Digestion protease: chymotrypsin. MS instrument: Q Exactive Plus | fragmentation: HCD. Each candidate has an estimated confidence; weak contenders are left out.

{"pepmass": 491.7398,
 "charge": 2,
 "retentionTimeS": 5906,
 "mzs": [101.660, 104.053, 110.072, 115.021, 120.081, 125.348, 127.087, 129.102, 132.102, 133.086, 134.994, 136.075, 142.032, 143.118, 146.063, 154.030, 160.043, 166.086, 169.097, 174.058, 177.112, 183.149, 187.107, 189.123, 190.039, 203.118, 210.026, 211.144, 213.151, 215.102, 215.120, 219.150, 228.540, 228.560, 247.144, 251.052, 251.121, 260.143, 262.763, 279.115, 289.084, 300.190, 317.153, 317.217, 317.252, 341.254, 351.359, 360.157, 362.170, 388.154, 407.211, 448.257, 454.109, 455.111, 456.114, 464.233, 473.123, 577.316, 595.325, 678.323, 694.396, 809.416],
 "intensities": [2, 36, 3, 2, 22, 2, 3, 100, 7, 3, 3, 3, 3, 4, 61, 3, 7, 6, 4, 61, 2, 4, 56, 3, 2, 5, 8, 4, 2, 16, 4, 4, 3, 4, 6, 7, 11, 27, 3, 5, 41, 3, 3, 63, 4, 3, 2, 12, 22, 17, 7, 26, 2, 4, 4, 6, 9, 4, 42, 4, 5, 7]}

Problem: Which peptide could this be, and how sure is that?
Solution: [Acetyl]-MDVFMKGL (confident)

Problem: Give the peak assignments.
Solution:
mz,ion
104.053,M immonium
120.081,F immonium
132.102,y1
146.063,a1
174.058,b1
187.107,int DV-28
189.123,y2
215.102,int DV
219.150,int VF-28
247.144,int VF
251.121,int FM-28
260.143,int MK
279.115,int FM
289.084,b2
300.190,y3-17
317.217,y3
360.157,a3
362.170,int DVF
388.154,b3
407.211,int FMK
448.257,y4
464.233,int FMKG
595.325,y5
694.396,y6
809.416,y7

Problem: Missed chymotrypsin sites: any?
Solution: 1, located after F4.